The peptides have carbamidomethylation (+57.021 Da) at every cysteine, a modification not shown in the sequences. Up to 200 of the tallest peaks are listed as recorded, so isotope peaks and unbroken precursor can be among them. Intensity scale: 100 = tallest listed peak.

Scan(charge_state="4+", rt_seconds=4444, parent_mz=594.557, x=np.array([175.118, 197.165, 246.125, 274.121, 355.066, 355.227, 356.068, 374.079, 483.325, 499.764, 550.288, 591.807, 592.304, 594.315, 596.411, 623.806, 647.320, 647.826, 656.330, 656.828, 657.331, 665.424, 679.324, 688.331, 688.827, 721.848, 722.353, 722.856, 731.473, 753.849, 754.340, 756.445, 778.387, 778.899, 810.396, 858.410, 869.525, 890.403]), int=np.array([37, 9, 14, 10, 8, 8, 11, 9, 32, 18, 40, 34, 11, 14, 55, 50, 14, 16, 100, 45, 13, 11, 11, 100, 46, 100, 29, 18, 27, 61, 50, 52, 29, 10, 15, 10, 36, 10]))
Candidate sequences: {"KIQLLCLMEM[+15.9949]TFTRPANHR": 0.99}
Monoisotopic mass: 2374.2072 Da | Explained intensity: 84% | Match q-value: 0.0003 | Protein's organism: Mus musculus | Neutral mass: 2374.199 Da | Residues the ladder does not order: K1-L4, F12-H18
Interpreted peaks:
175.12  y1
246.13  internal LC-CO
274.12  internal LC
483.33  b4
499.76  y8++
550.29  y9++
591.81  y10-CH4SO++
592.30  y10-CH4SO++ 13C
596.41  b5
623.81  y10++
656.33  y11-CH4SO++
656.83  y11-CH4SO++ 13C
657.33  y11-CH4SO++ 13C2
679.32  y11-H2O++
688.33  y11++
688.83  y11++ 13C
721.85  y12-CH4SO++
722.35  y12-CH4SO++ 13C
722.86  y12-CH4SO++ 13C2
753.85  y12++
756.45  b6
778.39  y13-CH4SO++
810.40  y13++
858.41  y14-CH4SO++
869.53  b7
890.40  y14++

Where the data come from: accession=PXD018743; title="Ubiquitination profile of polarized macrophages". The origin of the sample is Mus musculus. Sample conditions: material: macrophages; treatment: vehicle (PBS); extract: K-ε-GG ubiquitin remnant peptide enrichment. Peptides were generated by digestion with trypsin. Instrument: Q Exactive, HCD.